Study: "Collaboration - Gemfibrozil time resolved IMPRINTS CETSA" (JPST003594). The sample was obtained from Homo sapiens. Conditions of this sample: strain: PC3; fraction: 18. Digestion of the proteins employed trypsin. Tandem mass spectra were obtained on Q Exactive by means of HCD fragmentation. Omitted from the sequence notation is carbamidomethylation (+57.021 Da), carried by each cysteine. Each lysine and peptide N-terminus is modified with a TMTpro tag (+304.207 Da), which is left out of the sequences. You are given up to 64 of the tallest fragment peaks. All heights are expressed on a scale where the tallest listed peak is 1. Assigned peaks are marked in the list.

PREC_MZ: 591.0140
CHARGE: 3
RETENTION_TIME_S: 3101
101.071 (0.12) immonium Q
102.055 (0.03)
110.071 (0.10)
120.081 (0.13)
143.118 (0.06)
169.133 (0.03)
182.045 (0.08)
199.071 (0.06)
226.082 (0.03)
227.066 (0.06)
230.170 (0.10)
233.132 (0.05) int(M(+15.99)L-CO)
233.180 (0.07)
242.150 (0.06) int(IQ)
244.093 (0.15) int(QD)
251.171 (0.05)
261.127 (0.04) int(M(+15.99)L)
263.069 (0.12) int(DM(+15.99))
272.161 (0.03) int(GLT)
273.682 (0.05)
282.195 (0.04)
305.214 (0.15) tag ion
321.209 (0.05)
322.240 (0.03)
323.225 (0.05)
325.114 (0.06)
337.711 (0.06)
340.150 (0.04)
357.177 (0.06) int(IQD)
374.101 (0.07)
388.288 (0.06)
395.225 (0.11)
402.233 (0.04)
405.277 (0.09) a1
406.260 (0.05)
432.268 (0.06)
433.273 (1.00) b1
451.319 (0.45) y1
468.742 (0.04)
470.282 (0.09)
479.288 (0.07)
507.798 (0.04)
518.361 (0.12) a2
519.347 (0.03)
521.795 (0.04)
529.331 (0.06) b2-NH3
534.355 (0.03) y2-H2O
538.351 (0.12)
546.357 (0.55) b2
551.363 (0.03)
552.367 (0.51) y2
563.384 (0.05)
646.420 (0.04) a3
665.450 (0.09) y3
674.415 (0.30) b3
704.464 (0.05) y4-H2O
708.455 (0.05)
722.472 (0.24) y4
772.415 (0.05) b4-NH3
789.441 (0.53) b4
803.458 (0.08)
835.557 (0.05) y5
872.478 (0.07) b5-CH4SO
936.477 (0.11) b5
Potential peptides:
1) QIQDM(+15.99)LGLTK (confidence 90%)
PTMs: oxidation on M5
Theoretical neutral mass: 1770.0207 Da
Precursor mass error: -0.3 ppm
Intensity explained: 70%
Cleavages seen: 9 of 9